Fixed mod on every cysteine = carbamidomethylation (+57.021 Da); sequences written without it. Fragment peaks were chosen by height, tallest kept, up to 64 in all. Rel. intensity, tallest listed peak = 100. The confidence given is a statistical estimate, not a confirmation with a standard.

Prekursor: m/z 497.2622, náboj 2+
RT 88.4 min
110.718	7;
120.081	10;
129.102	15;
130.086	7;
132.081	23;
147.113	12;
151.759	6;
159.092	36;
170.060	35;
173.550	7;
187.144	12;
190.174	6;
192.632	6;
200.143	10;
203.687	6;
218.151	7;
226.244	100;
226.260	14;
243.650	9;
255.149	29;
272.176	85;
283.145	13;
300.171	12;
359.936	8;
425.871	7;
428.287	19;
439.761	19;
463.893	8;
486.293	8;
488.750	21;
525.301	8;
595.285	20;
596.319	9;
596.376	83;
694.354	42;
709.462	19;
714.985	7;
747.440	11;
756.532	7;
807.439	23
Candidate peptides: {"WIVS(ph)PLAK": "very strong, 99%"}
Mods: phosphorylation on S4
Elemental formula: C45H73N10O13P
Calculated mass: 992.5096 Da
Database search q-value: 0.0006
Stretches of unproven order: P5-L6
Fragment annotation:
- 147.113: y1
- 218.151: y2
- 428.287: y4
- 595.285: y5
- 694.354: y6
- 807.439: y7
- 300.171: b2
- 129.102: y1-H2O
- 130.086: y1-NH3
- 596.376: y6-H3PO4
- 709.462: y7-H3PO4
- 272.176: a2
- 488.750: parent-NH3(2+)
- 159.092: Imm-W

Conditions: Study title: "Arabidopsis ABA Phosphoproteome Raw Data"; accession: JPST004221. The sample was taken from Arabidopsis thaliana. Experimental condition: strain: Col-0; genotype: wild type; material: root; treatment: abscisic acid (ABA); dose: 50 µM; time: 0 min; extract: phosphopeptide enrichment (HAMMOC). Digest: trypsin. Fragmentation was carried out by HCD, with Q Exactive as the instrument.